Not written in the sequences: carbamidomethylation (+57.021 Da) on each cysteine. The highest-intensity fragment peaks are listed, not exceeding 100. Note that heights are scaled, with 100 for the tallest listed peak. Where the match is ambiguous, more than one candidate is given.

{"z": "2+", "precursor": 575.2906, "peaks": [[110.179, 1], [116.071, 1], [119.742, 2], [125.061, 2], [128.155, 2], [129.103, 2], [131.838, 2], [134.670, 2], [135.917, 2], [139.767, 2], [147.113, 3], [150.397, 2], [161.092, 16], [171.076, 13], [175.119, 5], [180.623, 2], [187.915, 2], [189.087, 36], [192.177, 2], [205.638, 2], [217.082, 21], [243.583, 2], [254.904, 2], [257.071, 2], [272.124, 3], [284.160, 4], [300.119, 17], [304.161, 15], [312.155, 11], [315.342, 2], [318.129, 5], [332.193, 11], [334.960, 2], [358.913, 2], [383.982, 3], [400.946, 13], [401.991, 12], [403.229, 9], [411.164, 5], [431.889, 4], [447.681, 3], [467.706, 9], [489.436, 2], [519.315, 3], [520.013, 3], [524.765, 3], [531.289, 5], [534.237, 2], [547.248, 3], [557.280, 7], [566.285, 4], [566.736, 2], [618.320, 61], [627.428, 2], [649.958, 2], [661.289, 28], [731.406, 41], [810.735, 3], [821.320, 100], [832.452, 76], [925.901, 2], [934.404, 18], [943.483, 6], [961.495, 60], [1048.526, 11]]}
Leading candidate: TSETLSQAGQK
Conf.: 0.99
Not ruled out: n/a
Monoisotopic mass: 1148.5673 Da | Precursor error: -0.6 ppm | Cleavages seen: 9 of 10 | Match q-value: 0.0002 | Taxon: Homo sapiens | Residues whose order the peaks leave open: G9-Q10
Labelled peaks: {"147.113": "y1", "332.193": "y3", "403.229": "y4", "531.289": "y5", "618.320": "y6", "731.406": "y7", "832.452": "y8", "961.495": "y9", "1048.526": "y10", "524.765": "y10²⁺", "189.087": "b2", "318.129": "b3", "129.103": "y1-H2O", "943.483": "y9-H2O", "171.076": "b2-H2O", "300.119": "b3-H2O", "161.092": "a2", "566.285": "parent-H2O²⁺", "217.082": "int SE"}

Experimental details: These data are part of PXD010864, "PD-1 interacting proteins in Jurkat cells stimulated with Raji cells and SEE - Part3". The sample was prepared from Homo sapiens. Sample details: strain: Jurkat T cells with Raji B cells; material: cell lysate; extract: Strep-Tactin affinity purification of PD-1 complexes. Digestion was done with trypsin. What were the spectra measured on? Orbitrap Fusion Lumos. Fragment m/z values are singly charged equivalents where a charge could be assigned, and as recorded otherwise.